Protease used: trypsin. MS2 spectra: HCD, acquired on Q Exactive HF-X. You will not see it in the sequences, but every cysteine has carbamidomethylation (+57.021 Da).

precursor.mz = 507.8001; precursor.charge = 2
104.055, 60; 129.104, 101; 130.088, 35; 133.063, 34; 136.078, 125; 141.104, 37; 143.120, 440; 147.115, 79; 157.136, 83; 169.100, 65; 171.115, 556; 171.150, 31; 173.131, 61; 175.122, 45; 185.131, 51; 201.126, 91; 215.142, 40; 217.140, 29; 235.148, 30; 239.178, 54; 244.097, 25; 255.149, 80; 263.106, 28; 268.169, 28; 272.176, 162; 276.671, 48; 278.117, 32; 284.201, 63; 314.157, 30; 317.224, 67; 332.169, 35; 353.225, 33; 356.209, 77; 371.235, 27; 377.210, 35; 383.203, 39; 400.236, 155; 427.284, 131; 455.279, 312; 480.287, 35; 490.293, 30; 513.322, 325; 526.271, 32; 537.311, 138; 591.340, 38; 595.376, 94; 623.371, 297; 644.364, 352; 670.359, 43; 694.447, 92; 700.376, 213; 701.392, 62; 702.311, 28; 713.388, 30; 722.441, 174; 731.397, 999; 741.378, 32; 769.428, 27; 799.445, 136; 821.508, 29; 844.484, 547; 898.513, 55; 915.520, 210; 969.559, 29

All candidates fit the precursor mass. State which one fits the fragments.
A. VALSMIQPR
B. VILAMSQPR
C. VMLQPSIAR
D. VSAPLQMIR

Select A (VALSMIQPR). Series b and y, matched ions: 11 for A, 4 for B, 3 for C and 2 for D.

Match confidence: 99%
Peak identities: y6 = 731.397; b2 = 171.115; y7 = 844.484; a2 = 143.120; y5 = 644.364; y4 = 513.322; y8 = 915.520; y2 = 272.176; y3 = 400.236; internal LS = 201.126; internal AL-28 = 157.136; y2-17 = 255.149; b3 = 284.201; internal LS-28 = 173.131; immonium M = 104.055; internal AL = 185.131; y1 = 175.122; internal LSM = 332.169; b4-18 = 353.225; internal LSM-18 = 314.157; y6-18 = 713.388; b4 = 371.235
Probably co-isolated: RAGAVPAVVYGYGIK, 3+, precursor 507.63. Ions: y1 = 147.115; y3 = 317.224; b4 = 356.209; b5 = 455.279; y4 = 480.287; y5 = 537.311; b7 = 623.371; y6 = 700.376; b8 = 722.441; y7 = 799.445; b9 = 821.508; y8 = 898.513; y9 = 969.559